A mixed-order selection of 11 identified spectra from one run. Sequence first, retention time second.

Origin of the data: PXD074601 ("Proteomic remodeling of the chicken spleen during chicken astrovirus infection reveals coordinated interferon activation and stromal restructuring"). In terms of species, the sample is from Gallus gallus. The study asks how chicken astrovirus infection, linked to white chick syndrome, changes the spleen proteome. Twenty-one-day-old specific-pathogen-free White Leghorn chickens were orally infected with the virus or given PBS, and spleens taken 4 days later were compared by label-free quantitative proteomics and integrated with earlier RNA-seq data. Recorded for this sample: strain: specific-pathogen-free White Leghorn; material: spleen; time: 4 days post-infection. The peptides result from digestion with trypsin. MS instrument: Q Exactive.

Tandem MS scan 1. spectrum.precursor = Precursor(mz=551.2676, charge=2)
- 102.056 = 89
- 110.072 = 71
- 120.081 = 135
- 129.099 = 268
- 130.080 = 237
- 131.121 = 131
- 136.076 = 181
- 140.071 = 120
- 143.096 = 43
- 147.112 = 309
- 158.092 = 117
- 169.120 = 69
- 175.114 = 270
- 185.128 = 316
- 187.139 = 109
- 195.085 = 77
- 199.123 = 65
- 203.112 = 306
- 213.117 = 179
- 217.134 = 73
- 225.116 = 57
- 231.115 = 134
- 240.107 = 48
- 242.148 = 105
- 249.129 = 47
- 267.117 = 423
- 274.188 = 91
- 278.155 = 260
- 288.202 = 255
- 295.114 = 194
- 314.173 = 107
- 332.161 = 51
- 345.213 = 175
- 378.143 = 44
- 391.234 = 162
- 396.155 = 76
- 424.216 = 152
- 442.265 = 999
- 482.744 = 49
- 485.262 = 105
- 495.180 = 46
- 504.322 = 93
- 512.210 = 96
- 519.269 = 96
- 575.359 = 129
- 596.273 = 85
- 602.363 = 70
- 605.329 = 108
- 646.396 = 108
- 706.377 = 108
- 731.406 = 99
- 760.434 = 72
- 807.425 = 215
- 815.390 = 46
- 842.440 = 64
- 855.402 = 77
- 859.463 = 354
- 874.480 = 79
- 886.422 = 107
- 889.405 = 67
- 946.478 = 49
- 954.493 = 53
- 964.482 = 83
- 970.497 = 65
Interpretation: M[Oxidation]FTTYPPTK [confident, 99%]
Interpreted peaks:
120.081,immonium F
136.076,immonium Y
147.112,y1
231.115,b2-CH4SO
267.117,a2
295.114,b2
332.161,b3-CH4SO
345.213,y3
396.155,b3
442.265,y4
519.269,prec-CH4SO 2+
596.273,b5-CH4SO
605.329,y5
706.377,y6
807.425,y7
954.493,y8
tR = 46.0 min

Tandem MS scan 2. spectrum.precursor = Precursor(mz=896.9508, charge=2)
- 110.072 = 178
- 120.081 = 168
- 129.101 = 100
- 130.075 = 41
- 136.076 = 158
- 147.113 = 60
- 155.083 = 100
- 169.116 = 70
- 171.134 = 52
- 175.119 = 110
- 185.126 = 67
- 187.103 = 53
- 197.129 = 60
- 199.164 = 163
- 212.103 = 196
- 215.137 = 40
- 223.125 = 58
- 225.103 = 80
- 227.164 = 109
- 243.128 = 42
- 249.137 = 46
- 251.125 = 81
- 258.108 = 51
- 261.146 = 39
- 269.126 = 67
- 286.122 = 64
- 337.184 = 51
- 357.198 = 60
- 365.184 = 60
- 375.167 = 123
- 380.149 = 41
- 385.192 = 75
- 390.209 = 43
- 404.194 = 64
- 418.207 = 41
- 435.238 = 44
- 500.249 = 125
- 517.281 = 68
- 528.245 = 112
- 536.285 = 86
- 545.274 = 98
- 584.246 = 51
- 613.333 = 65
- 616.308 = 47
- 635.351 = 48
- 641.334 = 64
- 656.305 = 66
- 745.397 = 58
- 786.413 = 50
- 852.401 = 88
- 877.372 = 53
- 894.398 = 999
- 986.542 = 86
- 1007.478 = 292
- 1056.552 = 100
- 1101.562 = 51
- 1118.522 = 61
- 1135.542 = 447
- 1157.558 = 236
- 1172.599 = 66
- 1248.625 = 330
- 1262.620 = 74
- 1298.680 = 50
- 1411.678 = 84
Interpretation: LGPNYLQIPVNC[Methylthio]PYR [confident, 99%]
Interpreted peaks:
136.076,immonium Y
155.083,int(GP)
175.119,y1
197.129,int(PV)
212.103,int(PN)
269.126,int(GPN)
365.184,b4-NH3
375.167,int(PNY)
418.207,y3-NH3
435.238,y3
517.281,a5
528.245,b5-NH3
545.274,b5
616.308,y10-NH3 2+
641.334,b6-NH3
786.413,b7
877.372,y7-NH3
894.398,y7
1007.478,y8
1118.522,y9-NH3
1135.542,y9
1248.625,y10
1411.678,y11
tR = 135.9 min

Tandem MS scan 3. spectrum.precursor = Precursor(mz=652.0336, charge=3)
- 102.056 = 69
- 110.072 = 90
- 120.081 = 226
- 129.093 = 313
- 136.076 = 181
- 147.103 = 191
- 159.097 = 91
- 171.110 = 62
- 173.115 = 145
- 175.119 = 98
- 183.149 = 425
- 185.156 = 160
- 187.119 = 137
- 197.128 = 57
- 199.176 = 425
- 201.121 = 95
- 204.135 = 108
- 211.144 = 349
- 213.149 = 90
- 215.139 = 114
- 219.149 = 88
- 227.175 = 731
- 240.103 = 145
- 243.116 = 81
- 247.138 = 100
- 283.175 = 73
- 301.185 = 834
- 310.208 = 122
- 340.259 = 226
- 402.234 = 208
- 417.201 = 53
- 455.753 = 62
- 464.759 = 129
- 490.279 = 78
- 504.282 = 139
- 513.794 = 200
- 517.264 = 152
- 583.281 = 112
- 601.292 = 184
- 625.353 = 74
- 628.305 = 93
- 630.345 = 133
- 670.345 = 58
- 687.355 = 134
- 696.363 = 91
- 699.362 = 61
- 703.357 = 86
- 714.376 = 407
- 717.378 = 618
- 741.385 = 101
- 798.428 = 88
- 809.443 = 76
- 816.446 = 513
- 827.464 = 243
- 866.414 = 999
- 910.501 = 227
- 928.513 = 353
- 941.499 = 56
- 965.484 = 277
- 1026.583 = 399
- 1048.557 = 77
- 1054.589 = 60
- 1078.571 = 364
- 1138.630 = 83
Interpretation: KENQTILTPLVSLDTPGK [confident, 99%]
Interpreted peaks:
102.056,immonium E
183.149,int(PL-CO)
197.128,int(TI-H2O)
204.135,y2
211.144,int(PL)
215.139,int(TI)
227.175,int(IL)
283.175,y3-H2O
301.185,y3
402.234,y4
455.753,b8-H2O 2+
464.759,b8 2+
504.282,b9-H2O 2+
513.794,y10 2+
517.264,y5
583.281,b5-H2O
601.292,b5
625.353,int(PLVSLD)
630.345,y6
696.363,b6-H2O
699.362,y7-H2O
714.376,b6
717.378,y7
798.428,y8-H2O
809.443,b7-H2O
816.446,y8
827.464,b7
910.501,b8-H2O
928.513,b8
1026.583,y10
1138.630,b10
Probable co-eluting peptide: FVLTVLGPDSPR (2+, m/z 650.87): y1 175.119, y6 628.305, y7 741.385, y9 941.499, y10 1054.589
tR = 111.2 min

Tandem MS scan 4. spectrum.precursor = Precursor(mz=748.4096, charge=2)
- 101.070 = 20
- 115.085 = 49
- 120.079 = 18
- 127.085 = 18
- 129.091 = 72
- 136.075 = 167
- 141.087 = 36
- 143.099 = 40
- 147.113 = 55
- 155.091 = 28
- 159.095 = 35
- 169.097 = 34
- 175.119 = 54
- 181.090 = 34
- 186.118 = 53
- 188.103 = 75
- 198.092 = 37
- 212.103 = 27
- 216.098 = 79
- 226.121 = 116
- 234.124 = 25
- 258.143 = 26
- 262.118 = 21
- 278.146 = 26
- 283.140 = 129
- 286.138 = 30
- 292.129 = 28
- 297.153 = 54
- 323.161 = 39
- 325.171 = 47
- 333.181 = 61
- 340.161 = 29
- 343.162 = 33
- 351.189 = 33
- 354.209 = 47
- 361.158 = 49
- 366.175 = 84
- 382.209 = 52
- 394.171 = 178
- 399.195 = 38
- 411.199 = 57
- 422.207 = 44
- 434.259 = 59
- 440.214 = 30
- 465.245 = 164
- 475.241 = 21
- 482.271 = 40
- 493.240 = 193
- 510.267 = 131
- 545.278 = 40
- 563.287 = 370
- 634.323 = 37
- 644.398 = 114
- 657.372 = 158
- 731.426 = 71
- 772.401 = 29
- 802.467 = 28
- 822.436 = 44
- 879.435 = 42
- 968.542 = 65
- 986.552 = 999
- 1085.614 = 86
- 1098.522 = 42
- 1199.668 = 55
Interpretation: AGPANVPSASPITSVK [confident, 99%]
Interpreted peaks:
101.070,a2
147.113,y1
169.097,int(PA)
226.121,b3
283.140,int(PAN)
297.153,b4
340.161,int(GPAN)
343.162,int(PSAS)
382.209,int(PANV)
394.171,b5-NH3
411.199,b5
434.259,y4
440.214,int(PSASP)
482.271,a6
493.240,b6-NH3
510.267,b6
644.398,y6
731.426,y7
802.467,y8
968.542,y10-H2O
986.552,y10
1085.614,y11
1199.668,y12
tR = 65.1 min

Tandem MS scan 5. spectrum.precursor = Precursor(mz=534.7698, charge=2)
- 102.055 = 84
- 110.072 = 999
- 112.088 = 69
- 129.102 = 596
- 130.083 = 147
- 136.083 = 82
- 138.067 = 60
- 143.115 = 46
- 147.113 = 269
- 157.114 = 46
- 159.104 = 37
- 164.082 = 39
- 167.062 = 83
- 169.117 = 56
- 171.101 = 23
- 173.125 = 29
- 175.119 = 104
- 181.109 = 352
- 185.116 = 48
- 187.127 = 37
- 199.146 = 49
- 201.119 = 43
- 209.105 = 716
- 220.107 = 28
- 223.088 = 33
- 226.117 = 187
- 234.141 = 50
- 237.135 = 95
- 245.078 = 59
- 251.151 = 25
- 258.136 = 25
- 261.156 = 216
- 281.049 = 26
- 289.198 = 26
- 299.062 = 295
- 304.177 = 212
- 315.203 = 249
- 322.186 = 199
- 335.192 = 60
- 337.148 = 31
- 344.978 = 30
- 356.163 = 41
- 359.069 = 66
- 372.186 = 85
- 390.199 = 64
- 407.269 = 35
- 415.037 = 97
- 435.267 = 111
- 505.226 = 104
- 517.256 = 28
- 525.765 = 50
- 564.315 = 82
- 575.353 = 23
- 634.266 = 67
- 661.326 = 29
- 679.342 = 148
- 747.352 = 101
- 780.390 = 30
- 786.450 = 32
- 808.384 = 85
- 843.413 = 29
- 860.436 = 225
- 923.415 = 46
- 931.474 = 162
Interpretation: HALLEDENK [confident, 99%]
Interpreted peaks:
102.055,immonium E
110.072,immonium H
129.102,y1-H2O
147.113,y1
181.109,a2
209.105,b2
245.078,int(ED)
261.156,y2
304.177,b3-H2O
322.186,b3
372.186,y3-H2O
390.199,y3
435.267,b4
505.226,y4
525.765,prec-H2O 2+
564.315,b5
634.266,y5
661.326,b6-H2O
679.342,b6
747.352,y6
780.390,a7
808.384,b7
843.413,y7-NH3
860.436,y7
931.474,y8
tR = 26.3 min

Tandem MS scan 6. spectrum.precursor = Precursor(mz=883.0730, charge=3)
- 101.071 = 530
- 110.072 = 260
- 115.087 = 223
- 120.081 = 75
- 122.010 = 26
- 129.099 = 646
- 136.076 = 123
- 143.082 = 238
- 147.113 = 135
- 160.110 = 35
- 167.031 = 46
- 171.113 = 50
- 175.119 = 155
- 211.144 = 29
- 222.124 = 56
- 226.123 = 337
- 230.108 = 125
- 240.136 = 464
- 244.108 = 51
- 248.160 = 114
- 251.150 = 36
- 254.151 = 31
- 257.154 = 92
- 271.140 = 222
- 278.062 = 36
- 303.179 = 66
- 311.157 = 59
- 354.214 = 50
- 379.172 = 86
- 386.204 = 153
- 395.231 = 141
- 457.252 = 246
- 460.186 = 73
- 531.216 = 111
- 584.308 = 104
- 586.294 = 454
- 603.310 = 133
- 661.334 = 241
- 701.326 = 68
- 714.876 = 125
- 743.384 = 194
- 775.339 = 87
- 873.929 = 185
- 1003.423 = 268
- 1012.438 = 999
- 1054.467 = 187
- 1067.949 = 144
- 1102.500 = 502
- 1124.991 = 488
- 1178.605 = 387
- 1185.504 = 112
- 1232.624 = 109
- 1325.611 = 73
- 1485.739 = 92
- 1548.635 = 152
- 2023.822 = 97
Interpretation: AAQKPQPGFSSPEHMMFDHEFTK [confident, 99%]
Interpreted peaks:
101.071,immonium Q
110.072,immonium H
115.087,a2
120.081,immonium F
143.082,b2
147.113,y1
240.136,b5-NH3 2+
248.160,y2
271.140,b3
354.214,int(QKP)
395.231,y3
661.334,y5
1003.423,y17-H2O 2+
1012.438,y17 2+
1054.467,y8
1067.949,y18-NH3 2+
1124.991,y19 2+
1178.605,b12-H2O
1185.504,y9
1548.635,y12
tR = 82.6 min

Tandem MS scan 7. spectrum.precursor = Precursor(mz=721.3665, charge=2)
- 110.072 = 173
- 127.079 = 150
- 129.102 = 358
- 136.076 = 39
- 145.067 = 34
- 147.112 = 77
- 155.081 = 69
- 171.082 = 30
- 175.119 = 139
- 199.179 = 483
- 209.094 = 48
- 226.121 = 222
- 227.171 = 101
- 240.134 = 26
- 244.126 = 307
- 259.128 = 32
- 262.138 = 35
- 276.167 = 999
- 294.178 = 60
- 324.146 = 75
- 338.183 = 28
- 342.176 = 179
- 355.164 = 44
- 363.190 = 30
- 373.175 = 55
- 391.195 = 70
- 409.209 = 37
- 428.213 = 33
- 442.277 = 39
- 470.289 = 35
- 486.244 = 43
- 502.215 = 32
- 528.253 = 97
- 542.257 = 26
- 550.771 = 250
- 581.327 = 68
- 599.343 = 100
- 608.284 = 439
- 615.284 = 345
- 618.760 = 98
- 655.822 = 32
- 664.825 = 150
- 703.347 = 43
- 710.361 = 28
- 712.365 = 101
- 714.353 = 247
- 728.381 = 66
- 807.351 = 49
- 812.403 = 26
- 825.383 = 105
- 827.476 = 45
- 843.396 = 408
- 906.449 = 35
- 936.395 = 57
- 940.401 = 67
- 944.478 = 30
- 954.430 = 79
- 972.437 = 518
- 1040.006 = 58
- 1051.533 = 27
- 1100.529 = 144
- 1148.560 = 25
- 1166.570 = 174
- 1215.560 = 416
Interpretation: LIDKEEVSHDTR [confident, 99%]
Interpreted peaks:
110.072,immonium H
175.119,y1
199.179,a2
276.167,y2
391.195,y3
502.215,int(DKEE)
528.253,y4
542.257,y9-NH3 2+
550.771,y9 2+
581.327,b5-H2O
599.343,b5
608.284,y10 2+
615.284,y5
655.822,y11-H2O 2+
664.825,y11 2+
712.365,prec-H2O 2+
714.353,y6
728.381,b6
825.383,y7-H2O
843.396,y7
954.430,y8-H2O
972.437,y8
1051.533,b9
1100.529,y9
1148.560,b10-H2O
1166.570,b10
1215.560,y10
tR = 27.8 min

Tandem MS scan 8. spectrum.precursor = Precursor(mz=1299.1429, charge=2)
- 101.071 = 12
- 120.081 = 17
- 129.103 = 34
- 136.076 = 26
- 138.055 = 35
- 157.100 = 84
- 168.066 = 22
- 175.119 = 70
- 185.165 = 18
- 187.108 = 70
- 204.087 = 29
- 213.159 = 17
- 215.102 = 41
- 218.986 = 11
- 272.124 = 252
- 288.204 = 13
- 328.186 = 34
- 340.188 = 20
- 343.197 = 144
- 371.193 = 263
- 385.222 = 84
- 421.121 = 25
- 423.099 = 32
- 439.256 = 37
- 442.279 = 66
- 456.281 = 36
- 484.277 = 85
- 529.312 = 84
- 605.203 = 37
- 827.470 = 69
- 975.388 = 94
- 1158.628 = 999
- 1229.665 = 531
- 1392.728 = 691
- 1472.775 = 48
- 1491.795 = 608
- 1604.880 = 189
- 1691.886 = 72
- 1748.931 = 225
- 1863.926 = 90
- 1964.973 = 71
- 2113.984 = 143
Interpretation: GVDVIC[Methylthio]TDGSIVYAPFSGQLSGPIR [confident, 99%]
Interpreted peaks:
101.071,immonium Q
120.081,immonium F
129.103,a2
136.076,immonium Y
157.100,b2
175.119,y1
185.165,int(VI-CO)
187.108,int(VD-CO)
213.159,int(VI)
215.102,int(VD)
272.124,b3
288.204,y2
328.186,int(DVI)
343.197,a4
371.193,b4
423.099,int(C[Methylthio]TDG)
442.279,y4
456.281,a5
484.277,b5
529.312,y5
827.470,y8
975.388,b10-H2O
1158.628,y11
1229.665,y12
1392.728,y13
1491.795,y14
1604.880,y15
1748.931,y17
2113.984,y20
tR = 153.1 min

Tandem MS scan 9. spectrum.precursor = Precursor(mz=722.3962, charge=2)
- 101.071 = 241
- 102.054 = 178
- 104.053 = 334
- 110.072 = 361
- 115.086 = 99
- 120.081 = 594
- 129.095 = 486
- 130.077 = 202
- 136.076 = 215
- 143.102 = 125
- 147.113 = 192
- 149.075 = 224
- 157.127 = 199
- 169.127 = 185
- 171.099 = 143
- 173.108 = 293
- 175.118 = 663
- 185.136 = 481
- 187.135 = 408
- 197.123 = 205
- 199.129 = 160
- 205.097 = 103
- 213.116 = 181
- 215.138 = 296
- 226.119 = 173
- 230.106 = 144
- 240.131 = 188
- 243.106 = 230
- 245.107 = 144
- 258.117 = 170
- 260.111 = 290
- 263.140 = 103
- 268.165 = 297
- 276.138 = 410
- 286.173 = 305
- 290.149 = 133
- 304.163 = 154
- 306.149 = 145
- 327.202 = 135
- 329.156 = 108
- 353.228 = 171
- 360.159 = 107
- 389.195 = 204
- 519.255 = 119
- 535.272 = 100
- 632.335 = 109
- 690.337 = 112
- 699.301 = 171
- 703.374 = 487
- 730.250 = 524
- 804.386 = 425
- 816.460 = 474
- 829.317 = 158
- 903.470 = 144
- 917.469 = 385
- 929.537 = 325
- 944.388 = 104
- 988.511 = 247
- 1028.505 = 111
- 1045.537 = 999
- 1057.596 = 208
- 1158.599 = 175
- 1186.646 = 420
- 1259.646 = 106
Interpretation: LATLGALNTEVADR [confident, 99%]
Interpreted peaks:
102.054,immonium E
175.118,y1
268.165,b3-H2O
286.173,b3
290.149,y2
690.337,y6
804.386,y7
917.469,y8
988.511,y9
1028.505,y10-NH3
1045.537,y10
1158.599,y11
1259.646,y12
tR = 86.1 min

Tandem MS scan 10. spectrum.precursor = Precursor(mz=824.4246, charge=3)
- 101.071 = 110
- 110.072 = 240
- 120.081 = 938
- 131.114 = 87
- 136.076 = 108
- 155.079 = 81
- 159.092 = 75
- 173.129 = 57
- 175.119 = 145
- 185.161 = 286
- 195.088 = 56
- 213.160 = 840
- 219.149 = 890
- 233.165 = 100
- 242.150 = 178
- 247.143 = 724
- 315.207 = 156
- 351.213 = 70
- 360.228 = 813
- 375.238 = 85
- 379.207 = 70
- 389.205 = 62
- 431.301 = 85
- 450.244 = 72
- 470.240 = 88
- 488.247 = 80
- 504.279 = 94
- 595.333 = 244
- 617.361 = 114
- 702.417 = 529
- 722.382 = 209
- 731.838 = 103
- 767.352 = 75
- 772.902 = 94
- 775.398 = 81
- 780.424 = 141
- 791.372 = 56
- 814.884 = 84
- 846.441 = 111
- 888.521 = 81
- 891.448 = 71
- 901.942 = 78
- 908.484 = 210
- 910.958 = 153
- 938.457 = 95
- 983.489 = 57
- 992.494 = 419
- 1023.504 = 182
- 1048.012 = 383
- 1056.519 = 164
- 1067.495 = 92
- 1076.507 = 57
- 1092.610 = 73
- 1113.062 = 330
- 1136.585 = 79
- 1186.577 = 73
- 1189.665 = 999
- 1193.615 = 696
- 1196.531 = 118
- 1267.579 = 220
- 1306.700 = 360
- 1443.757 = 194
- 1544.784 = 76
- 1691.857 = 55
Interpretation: VFLQYEFTHLGLDQYLESLR [confident, 99%]
Interpreted peaks:
101.071,immonium Q
110.072,immonium H
120.081,immonium F
136.076,immonium Y
175.119,y1
219.149,a2
247.143,b2
360.228,b3
375.238,y3
504.279,y4
617.361,y5
722.382,y12 2+
772.902,y13 2+
780.424,y6
846.441,b14 2+
891.448,y7-NH3
901.942,y15-H2O 2+
908.484,y7
910.958,y15 2+
983.489,y16-H2O 2+
992.494,y16 2+
1023.504,y8
1048.012,y17-NH3 2+
1056.519,y17 2+
1113.062,y18 2+
1136.585,y9
1186.577,y19 2+
1193.615,y10
1306.700,y11
1443.757,y12
1544.784,y13
1691.857,b14
Probable co-eluting peptide: IAGHAEEYGAETLER (2+, m/z 823.39): b3 242.150, b4 379.207, b5 450.244, y7 775.398, y8 938.457, y9 1067.495, y11 1267.579
tR = 165.8 min

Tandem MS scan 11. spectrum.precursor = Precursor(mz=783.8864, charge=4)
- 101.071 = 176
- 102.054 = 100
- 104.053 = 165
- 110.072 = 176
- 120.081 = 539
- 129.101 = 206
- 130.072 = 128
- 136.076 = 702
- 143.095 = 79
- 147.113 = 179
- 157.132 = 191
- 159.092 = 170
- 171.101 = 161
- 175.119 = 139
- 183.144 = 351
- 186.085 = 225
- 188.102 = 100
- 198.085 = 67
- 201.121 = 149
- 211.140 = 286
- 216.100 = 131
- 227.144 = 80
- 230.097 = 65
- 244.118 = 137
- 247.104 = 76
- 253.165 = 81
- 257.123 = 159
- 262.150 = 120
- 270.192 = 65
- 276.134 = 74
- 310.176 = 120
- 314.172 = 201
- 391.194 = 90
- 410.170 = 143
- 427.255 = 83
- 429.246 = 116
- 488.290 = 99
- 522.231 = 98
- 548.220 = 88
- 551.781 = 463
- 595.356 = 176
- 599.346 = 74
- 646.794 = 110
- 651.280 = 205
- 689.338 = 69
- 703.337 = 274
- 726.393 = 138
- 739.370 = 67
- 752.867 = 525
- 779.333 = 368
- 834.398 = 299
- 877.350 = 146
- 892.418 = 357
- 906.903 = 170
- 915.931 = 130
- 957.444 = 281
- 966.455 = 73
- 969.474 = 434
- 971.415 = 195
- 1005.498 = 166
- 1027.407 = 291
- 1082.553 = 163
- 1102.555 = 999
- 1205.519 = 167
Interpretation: NAAWHKPGWDELVYYTVPLIQEMESR [confident, 99%]
Interpreted peaks:
101.071,immonium Q
102.054,immonium E
104.053,immonium M
110.072,immonium H
136.076,immonium Y
159.092,immonium W
175.119,y1
186.085,b2
201.121,int(TV)
257.123,b3
262.150,y2
391.194,y3
522.231,y4
551.781,y9 2+
646.794,b11 2+
651.280,y5
703.337,b12 2+
752.867,b13 2+
779.333,y6
834.398,b14 2+
892.418,y7
915.931,b15 2+
957.444,b16-H2O 2+
966.455,b16 2+
1005.498,y8
1102.555,y9
tR = 169.0 min